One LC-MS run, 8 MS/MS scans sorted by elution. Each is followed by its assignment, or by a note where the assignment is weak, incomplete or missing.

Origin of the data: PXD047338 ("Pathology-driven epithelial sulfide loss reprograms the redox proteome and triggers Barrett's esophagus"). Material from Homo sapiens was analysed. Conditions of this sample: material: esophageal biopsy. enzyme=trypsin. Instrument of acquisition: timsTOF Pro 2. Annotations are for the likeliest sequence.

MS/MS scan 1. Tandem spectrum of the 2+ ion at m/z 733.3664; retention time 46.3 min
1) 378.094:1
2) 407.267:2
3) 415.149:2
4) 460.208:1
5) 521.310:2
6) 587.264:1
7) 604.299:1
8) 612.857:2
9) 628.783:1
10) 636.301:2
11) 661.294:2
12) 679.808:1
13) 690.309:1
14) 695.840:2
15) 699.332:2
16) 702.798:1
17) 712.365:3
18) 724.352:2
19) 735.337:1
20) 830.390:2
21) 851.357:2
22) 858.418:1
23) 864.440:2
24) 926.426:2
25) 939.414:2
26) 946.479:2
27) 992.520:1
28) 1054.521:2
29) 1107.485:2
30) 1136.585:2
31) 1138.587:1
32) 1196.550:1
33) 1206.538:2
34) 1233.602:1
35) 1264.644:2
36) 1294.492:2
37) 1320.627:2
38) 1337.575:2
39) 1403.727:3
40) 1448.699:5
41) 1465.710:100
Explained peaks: 407.267 y(3), 521.310 y(4), 864.440 y(7), 992.520 y(8), 1136.585 y(10), 1264.644 y(11), 830.390 b(8), 1206.538 b(11), 724.352 prec-H2O(2+), 1465.710 prec
Rank 1: SNQGSKDLN[Deamidated]NFIK
P(correct): 55%
Next best: SNQGSKDLNN[Deamidated]FIK (30%); none of these (15%)
Organism: Homo sapiens

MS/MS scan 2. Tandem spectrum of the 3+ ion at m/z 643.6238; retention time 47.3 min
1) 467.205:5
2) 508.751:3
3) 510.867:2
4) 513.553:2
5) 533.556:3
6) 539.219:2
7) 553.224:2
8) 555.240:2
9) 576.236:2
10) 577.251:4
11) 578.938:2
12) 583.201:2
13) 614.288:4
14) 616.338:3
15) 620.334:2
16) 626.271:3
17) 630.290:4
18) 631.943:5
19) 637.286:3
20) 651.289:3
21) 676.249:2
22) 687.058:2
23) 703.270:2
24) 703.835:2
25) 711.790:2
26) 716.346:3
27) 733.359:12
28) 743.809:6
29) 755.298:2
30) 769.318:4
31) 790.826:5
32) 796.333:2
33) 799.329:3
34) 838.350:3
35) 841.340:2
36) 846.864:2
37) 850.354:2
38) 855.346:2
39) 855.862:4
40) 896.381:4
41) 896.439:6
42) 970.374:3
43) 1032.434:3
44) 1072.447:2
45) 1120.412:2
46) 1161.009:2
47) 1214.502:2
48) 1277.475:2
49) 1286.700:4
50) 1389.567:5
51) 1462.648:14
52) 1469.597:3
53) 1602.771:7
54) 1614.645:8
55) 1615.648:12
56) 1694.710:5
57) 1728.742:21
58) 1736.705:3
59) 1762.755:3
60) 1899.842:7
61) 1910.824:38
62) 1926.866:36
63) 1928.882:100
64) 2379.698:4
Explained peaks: 896.439 y(8), 1462.648 y(13), 1615.648 y(14), 539.219 y(14)(3+), 1728.742 y(15), 467.205 b(4), 769.318 b(13)(2+), 716.346 y(7)-NH3, 630.290 y(11)-H2O(2+), 799.329 y(14)-H2O(2+), 855.862 y(15)-H2O(2+)
Rank 1: SLLEGQEDHYNNLSASK, carrying an aluminium ion in place of three protons (+23.958 Da) at an undetermined site
P(correct): 40%
Next best: none of these (60%)

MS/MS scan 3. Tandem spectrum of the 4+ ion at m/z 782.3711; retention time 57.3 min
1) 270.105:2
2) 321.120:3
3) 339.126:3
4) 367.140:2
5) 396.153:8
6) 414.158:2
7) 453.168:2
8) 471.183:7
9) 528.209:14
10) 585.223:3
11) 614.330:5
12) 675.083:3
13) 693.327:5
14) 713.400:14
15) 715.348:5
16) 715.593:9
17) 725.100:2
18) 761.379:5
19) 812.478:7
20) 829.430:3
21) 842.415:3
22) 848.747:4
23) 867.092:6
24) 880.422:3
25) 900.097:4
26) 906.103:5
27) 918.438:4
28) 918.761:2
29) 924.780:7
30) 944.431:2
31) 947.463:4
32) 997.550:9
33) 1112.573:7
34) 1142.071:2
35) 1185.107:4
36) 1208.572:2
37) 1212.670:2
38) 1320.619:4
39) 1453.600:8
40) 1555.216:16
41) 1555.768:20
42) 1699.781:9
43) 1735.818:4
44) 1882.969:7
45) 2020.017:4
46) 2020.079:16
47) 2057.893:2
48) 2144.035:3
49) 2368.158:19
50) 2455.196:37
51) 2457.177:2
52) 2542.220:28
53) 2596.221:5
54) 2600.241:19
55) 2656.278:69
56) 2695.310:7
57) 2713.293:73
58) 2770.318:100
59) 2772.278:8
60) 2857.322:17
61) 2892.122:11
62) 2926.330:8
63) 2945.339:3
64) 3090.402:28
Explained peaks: 614.330 y(5), 713.400 y(6), 812.478 y(7), 997.550 y(9), 1112.573 y(10), 1882.969 y(17), 2020.017 y(18), 2368.158 y(21), 2455.196 y(22), 2542.220 y(23), 867.092 y(24)(3+), 2656.278 y(25), 2713.293 y(26), 2770.318 y(27), 2926.330 y(29), 414.158 b(5), 471.183 b(6), 528.209 b(7), 585.223 b(8), 2695.310 y(26)-H2O, 270.105 b(3)-H2O, 339.126 b(4)-H2O, 396.153 b(5)-H2O, 453.168 b(6)-H2O, 1453.600 b(16)-H2O
Rank 1: EASS[Dehydrated]GGGGSSSNFHINVEESVDGQVVSSHKR
P(correct): 35%
Next best: EAS[Dehydrated]SGGGGSSSNFHINVEESVDGQVVSSHKR (30%); E[Dehydrated]ASSGGGGSSSNFHINVEESVDGQVVSSHKR (25%); none of these (10%)
Organism: Homo sapiens

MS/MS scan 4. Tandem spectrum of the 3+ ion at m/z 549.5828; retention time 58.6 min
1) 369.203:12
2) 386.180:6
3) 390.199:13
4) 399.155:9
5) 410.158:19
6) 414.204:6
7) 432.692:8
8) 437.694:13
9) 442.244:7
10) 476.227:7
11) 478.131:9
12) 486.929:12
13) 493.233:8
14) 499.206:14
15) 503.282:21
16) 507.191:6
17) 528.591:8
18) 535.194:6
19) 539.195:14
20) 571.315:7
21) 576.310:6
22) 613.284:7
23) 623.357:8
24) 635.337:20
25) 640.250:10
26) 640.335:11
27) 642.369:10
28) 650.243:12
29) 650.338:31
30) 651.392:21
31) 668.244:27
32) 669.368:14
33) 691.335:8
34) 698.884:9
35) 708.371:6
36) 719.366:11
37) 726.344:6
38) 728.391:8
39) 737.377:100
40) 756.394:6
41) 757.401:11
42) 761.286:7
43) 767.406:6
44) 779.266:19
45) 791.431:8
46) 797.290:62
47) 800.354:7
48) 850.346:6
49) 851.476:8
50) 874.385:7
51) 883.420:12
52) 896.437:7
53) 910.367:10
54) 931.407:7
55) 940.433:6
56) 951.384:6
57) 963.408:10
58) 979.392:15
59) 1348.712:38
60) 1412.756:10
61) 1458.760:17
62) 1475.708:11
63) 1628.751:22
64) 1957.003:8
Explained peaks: 390.199 y(3), 503.282 y(4), 650.338 y(5), 737.377 y(6), 410.158 b(3), 539.195 b(4), 668.244 b(5), 797.290 b(6), 399.155 b(6)(2+), 910.367 b(7), 499.206 b(8)(2+), 719.366 y(6)-H2O, 650.243 b(5)-H2O, 779.266 b(6)-H2O, 979.392 b(8)-H2O, 640.250 a(5)
Rank 1: EKQEEELSFLQDK plus an aluminium ion in place of three protons (+23.958 Da), site not determined
P(correct): 90%
Organism: Homo sapiens

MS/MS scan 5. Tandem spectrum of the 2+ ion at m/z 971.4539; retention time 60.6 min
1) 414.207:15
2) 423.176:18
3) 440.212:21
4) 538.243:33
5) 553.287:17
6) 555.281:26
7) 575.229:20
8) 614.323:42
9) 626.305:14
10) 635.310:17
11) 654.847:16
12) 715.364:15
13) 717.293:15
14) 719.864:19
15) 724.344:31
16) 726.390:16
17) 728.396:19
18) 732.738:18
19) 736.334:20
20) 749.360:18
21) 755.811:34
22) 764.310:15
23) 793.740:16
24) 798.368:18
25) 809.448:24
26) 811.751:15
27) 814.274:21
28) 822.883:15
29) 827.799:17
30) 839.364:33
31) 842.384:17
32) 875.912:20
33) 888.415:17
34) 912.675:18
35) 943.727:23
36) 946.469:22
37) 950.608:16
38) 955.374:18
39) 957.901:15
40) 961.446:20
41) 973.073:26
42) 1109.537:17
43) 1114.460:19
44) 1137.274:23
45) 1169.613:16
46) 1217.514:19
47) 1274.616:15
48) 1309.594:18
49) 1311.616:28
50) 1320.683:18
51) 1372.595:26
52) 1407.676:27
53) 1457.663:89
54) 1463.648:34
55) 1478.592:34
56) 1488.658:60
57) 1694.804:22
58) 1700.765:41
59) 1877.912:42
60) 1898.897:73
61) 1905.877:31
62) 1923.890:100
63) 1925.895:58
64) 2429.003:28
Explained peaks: 538.243 y(4), 724.344 y(6), 839.364 y(7), 1114.460 y(9), 1700.765 y(14), 798.368 y(13)-H2O(2+), 842.384 y(14)-NH3(2+), 440.212 b(4)-H2O, 553.287 b(5)-H2O
Rank 1: LQSELK[Formyl]TM[Oxidation]QDSVEDFK
P(correct): 40%
Next best: none of these (60%)

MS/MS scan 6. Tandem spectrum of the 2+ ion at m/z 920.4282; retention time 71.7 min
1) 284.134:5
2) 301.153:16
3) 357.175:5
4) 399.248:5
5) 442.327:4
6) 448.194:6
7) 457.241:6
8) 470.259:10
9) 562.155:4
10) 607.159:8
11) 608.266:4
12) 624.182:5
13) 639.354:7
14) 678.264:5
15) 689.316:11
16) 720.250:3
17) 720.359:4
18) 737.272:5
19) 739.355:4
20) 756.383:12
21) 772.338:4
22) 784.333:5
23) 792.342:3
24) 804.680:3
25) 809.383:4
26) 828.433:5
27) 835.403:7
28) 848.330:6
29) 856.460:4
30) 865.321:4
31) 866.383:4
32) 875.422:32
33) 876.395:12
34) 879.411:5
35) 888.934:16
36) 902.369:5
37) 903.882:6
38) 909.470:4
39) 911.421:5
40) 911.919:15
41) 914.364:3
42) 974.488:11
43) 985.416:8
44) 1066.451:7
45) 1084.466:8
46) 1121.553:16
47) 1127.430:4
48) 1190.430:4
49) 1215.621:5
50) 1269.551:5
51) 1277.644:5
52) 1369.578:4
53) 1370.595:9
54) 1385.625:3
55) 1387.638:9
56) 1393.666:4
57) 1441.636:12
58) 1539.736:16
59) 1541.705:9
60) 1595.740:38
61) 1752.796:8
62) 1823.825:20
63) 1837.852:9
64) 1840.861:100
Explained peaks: 301.153 y(3), 914.364 y(8), 985.416 y(9), 1084.466 y(10), 1269.551 y(12), 1370.595 y(13), 357.175 b(4), 470.259 b(5), 756.383 b(8), 1277.644 b(13), 1066.451 y(10)-H2O, 739.355 b(8)-NH3, 909.470 b(10)-NH3, 911.421 prec-H2O(2+), 911.919 prec-NH3(2+)
Rank 1: VADALTNAVAHVDDM[Oxidation]PNA
P(correct): 98%
PTMs: oxidation on M15; Organism: Homo sapiens; Residues whose order the peaks leave open: V1-A4, N7-A8, H11-D13, D14-M15, P16-A18

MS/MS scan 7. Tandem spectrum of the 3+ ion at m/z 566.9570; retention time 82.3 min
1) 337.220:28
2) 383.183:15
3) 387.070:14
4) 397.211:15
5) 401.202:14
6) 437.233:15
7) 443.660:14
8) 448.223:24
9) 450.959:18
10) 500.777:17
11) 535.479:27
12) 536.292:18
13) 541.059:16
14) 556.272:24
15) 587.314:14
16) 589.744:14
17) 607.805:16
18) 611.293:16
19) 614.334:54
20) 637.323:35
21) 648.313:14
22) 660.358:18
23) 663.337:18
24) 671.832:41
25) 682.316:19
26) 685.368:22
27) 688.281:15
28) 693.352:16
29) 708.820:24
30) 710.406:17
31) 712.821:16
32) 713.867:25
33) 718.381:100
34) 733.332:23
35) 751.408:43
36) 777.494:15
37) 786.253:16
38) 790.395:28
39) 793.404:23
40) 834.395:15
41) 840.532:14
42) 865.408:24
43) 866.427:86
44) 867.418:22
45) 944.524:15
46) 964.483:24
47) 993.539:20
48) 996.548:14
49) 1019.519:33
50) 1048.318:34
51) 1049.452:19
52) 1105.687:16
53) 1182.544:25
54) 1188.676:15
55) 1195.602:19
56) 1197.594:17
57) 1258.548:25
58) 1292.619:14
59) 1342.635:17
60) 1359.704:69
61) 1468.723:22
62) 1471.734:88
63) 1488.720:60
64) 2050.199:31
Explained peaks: 751.408 y(6), 866.427 y(7), 536.292 b(5), 637.323 b(6), 1019.519 b(10), 448.223 y(3)-H2O, 663.337 y(5)-NH3, 718.381 b(7)-H2O, 397.211 internal PDAI, 401.202 internal DAIT
Rank 1: EAVHVTVPDAITEW[Trp->Kynurenin]K
P(correct): 30%
Next best: none of these (70%)

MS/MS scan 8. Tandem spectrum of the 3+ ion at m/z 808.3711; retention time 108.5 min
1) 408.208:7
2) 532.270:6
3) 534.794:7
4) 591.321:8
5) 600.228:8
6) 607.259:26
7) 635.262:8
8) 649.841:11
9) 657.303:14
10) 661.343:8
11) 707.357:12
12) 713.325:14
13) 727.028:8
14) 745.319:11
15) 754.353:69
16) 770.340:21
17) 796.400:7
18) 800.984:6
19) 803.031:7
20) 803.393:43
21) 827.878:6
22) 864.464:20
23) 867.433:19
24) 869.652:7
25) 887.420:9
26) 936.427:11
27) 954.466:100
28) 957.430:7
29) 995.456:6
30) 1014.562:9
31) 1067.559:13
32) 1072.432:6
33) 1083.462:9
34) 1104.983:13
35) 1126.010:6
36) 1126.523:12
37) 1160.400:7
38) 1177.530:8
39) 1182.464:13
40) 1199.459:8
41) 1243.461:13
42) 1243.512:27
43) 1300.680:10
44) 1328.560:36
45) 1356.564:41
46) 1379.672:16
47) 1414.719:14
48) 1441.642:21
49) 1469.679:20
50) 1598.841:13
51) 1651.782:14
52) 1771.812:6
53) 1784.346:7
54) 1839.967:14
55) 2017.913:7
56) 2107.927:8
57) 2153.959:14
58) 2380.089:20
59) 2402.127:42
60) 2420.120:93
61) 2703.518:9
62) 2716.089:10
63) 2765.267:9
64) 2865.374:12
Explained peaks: 754.353 y(6), 867.433 y(7), 954.466 y(8), 1067.559 y(9), 803.393 y(14)(2+), 1072.432 b(10), 1243.461 b(12), 1356.564 b(13), 957.430 y(17)-H2O(2+), 1651.782 b(16)-H2O, 1328.560 a(13)
Rank 1: AVTGYNDPETGNIISLFQAM[Oxidation]NK with an aluminium ion in place of three protons (+23.958 Da); the site is not settled
P(correct): 40%
Next best: none of these (60%)